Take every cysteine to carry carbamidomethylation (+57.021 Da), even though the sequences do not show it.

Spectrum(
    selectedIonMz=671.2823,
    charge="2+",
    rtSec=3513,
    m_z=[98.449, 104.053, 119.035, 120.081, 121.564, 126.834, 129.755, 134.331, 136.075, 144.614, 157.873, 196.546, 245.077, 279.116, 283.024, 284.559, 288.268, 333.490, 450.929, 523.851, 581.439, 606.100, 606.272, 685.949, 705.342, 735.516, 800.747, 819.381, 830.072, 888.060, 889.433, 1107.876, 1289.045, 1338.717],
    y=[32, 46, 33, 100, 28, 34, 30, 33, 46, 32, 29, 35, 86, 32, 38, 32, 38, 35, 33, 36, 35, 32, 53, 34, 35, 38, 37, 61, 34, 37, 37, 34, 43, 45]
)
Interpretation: EDMFNVDENTK 90%
Modifications: none | Elemental formula: C55H84N14O23S | Mass error: -4.0 ppm | Intensity explained: 28% | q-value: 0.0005 | Precursor neutral mass: 1340.550 Da
What each peak is: y5+ (606.272); y6+ (705.342); y7+ (819.381); b2+ (245.077); immonium M (104.053); immonium F (120.081)

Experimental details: Organism of origin: Sparus aurata. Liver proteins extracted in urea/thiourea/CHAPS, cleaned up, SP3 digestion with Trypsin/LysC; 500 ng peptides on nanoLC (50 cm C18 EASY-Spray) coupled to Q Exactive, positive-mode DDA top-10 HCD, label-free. Peptides were generated by digestion with trypsin. Run on Q Exactive.